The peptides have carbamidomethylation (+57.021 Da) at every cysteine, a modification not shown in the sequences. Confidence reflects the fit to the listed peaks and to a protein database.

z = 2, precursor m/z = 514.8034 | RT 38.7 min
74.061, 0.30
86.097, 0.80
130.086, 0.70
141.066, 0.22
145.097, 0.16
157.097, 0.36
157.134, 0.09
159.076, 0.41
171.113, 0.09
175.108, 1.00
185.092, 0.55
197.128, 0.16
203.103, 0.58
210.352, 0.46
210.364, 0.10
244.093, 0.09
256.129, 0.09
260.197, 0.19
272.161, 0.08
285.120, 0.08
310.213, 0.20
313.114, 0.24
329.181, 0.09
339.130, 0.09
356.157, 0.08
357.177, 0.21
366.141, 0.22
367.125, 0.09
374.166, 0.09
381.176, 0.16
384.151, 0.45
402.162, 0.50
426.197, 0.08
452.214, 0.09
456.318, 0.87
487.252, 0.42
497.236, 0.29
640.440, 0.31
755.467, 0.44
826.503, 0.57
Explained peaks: 260.197 = y(2) +LK; 456.318 = y(4) +PV; 640.440 = y(6) +AL; 755.467 = y(7) +D; 826.503 = y(8) +A; 203.103 = b(2) +TT; 130.086 = y(1)-NH3; 185.092 = b(2)-H2O; 256.129 = b(3)-H2O; 74.061 = a(1); 175.108 = a(2); 197.128 = internal PV; 310.213 = internal LPV; 86.097 = L/I immonium
ID: TTADALPVLK
Probability correct: 0.99
Not ruled out: none found
Modifications: none
Monoisotopic mass: 1027.5914 Da
Error: +0.9 ppm
Matched intensity: 56%
Bonds covered: 5 of 9
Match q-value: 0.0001
Protein match: Glutamate--ammonia ligase (glnN, P77970)
Taxon: Synechocystis sp.
Precursor neutral mass: 1027.592 Da
Order not shown by the fragments: A5-L6, P7-V8, L9-K10

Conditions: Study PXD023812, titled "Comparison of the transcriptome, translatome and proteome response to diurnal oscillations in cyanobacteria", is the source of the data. The sample originates from Synechocystis sp. PCC 6803 substr. GT-I. Sample conditions: strain: PCC 6803 substrain GT-I; material: cells; medium: BG-11; setting: turbidostat photobioreactor, artificial day-night light regime, 7% CO2. Proteolysis was carried out with trypsin. Measured on Q Exactive HF (HCD).